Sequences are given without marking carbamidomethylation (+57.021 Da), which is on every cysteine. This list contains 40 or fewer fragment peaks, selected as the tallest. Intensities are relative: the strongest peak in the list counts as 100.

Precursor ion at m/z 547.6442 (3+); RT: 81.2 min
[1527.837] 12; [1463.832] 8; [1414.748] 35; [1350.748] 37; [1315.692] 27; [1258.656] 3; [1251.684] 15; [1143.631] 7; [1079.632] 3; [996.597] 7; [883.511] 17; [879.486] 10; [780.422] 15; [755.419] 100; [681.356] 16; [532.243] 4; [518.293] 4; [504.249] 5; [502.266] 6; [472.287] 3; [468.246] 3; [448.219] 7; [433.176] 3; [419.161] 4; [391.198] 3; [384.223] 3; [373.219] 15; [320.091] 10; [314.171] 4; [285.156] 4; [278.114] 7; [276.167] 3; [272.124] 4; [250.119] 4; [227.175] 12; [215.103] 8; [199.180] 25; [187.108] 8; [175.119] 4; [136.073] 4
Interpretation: ILVGDM[Oxidation]LKPWVPTR
Chance of being right: 99%
PTMs: oxidation on M6 | Precursor error: -0.7 ppm | Cleavages seen: 12 of 13 | Source protein: NADH dehydrogenase [ubiquinone] 1 subunit C2 (g.12999, A0A1B6FQZ5) | Residues: 111-124 | Neutral mass: 1639.911 Da
Labelled peaks:
[1527.837] 12 [y13]; [1463.832] 8 [y13-CH4SO]; [1414.748] 35 [y12]; [1350.748] 37 [y12-CH4SO]; [1315.692] 27 [y11]; [1258.656] 3 [y10]; [1251.684] 15 [b11-NH3]; [1143.631] 7 [y9]; [1079.632] 3 [y9-CH4SO]; [996.597] 7 [y8]; [883.511] 17 [y7]; [879.486] 10 [unknown]; [780.422] 15 [unknown]; [755.419] 100 [y6]; [681.356] 16 [unknown]; [532.243] 4 [unknown]; [518.293] 4 [unknown]; [504.249] 5 [internal DM[Oxidation]LK]; [502.266] 6 [unknown]; [472.287] 3 [y4]; [468.246] 3 [unknown]; [448.219] 7 [unknown]; [433.176] 3 [internal GDM[Oxidation]L]; [419.161] 4 [internal VGDM[Oxidation]]; [391.198] 3 [unknown]; [384.223] 3 [unknown]; [373.219] 15 [y3]; [320.091] 10 [internal GDM[Oxidation]]; [314.171] 4 [unknown]; [285.156] 4 [unknown]; [278.114] 7 [unknown]; [276.167] 3 [y2]; [272.124] 4 [internal VGD]; [250.119] 4 [unknown]; [227.175] 12 [b2]; [215.103] 8 [unknown]; [199.180] 25 [a2]; [187.108] 8 [unknown]; [175.119] 4 [y1]; [136.073] 4 [unknown]

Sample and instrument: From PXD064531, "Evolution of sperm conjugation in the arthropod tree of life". Sample details: organism: Cuerna striata; material: spermatostyles (pooled from several males); extract: SDS-PAGE gel slice, in-gel tryptic digest; fraction: gel slice 2. Enzyme used for proteolysis: trypsin. Acquisition was done on Orbitrap Fusion Lumos.